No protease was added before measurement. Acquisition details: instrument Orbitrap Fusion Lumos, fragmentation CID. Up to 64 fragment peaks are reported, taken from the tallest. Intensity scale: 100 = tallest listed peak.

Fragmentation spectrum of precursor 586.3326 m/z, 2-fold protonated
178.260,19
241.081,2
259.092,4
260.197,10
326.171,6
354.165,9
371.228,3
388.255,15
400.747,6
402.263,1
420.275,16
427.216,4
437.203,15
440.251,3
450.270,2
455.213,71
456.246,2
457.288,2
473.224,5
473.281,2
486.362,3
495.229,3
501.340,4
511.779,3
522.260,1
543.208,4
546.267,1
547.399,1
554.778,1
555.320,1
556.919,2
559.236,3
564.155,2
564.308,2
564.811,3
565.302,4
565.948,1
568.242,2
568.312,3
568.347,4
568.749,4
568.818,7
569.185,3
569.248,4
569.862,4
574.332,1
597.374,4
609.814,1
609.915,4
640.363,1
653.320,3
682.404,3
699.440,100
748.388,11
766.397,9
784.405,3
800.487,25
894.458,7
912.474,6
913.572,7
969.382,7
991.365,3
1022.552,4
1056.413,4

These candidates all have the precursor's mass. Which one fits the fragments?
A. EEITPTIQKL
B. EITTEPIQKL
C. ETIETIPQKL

A
Ion matches (b and y): 12 for A, 5 for B and 6 for C.

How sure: 0.99
Matched peaks:
m/z 241.081: b2-H2O
m/z 259.092: b2
m/z 260.197: y2
m/z 354.165: b3-H2O
m/z 371.228: y3-NH3
m/z 388.255: y3
m/z 400.747: y7++
m/z 440.251: internal PTIQ
m/z 455.213: b4-H2O
m/z 457.288: y8++
m/z 473.224: b4
m/z 501.340: y4
m/z 511.779: b9-H2O++
m/z 568.347: internal PTIQK
m/z 653.320: b6-H2O
m/z 699.440: y6
m/z 766.397: b7-H2O
m/z 784.405: b7
m/z 800.487: y7
m/z 894.458: b8-H2O
m/z 912.474: b8
m/z 913.572: y8
m/z 1022.552: b9-H2O